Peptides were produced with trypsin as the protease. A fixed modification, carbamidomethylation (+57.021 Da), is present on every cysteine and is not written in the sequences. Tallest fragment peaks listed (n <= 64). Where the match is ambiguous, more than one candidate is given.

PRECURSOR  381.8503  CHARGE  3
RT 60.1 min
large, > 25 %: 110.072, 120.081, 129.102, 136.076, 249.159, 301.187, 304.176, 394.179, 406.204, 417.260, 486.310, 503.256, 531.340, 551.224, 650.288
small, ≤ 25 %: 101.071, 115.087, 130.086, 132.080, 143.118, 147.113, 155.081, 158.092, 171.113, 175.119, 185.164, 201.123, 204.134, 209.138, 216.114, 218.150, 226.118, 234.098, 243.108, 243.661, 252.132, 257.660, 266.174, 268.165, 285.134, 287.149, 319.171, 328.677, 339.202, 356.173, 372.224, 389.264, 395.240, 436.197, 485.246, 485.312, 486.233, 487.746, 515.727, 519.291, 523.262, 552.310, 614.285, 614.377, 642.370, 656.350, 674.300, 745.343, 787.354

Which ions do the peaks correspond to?
y1 +R = 175.119, y3 +CT = 436.197, y4 +D = 551.224, y5 +V = 650.288, y6 +H = 787.354, y6(2+) = 394.179, y8(2+) +GW = 515.727, b2 +LG = 171.113, y1-17 = 158.092, a2 = 143.118, H immonium = 110.072

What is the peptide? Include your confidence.
- LGWHVDCTR (prob. 99%)
Probable second peptide in the scan: FRLPQPSSGR [z=3] - b2 = 304.176, y3 = 319.171, y4 = 406.204, b3 = 417.260, y5 = 503.256, b5 = 642.370